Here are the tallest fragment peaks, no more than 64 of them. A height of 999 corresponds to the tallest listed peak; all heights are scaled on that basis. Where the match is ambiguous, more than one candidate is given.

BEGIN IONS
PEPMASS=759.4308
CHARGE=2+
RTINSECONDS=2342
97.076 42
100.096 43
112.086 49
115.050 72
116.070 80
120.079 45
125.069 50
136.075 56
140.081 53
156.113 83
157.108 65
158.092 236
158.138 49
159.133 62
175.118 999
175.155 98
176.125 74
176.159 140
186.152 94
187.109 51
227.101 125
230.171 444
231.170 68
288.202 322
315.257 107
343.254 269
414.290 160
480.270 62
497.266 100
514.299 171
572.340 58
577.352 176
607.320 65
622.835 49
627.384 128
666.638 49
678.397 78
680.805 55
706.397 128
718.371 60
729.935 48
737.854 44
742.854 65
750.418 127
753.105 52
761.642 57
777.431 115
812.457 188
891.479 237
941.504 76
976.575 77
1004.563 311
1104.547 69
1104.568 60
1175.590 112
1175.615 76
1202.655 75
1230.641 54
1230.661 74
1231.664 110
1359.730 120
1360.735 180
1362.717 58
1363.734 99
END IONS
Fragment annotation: y1 +R at 175.12 | y2 +I at 288.20 | y4 +PE at 514.30 | y5 +L at 627.38 | y7 +AN at 812.46 | y8 +E at 941.50 | y9 +Y at 1104.57 | y10 +A at 1175.62 | b1 +(tmt)-I at 343.25 | b2 +A at 414.29 | b3 +Y at 577.35 | b4 +E at 706.40 | b5 +A at 777.43 | b6 +N at 891.48 | b7 +L at 1004.56 | b9 +PE at 1230.66 | y1-18 at 157.11 | y1-17 at 158.09 | y4-17 at 497.27 | a1 at 315.26 | a4 at 678.40 | a9 at 1202.66 | p-18(2+) at 750.42 | int(PE) at 227.10 | R-17 immonium at 112.09 | Y immonium at 136.08 | cleaved tag at 230.17 | b9+i at 1231.66
Possible identities:
1) (tmt)-IAYEANLPEIR (confidence 99%)
Monoisotopic mass: 1516.8452 Da
Cleavages seen: 9 of 10
Residues the ladder does not order: P8-E9

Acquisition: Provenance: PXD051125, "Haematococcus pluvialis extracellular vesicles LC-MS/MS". Sample conditions: organism: Haematococcus pluvialis; material: extracellular vesicles from culture medium; treatment: high light (350 µmol/m2/s) and sodium acetate (45 mM) stress; extract: exosome protein extraction kit, tryptic peptides; method: TMT labelling, HPLC fractionation, LC-MS/MS. The protein sample was treated with trypsin for digestion.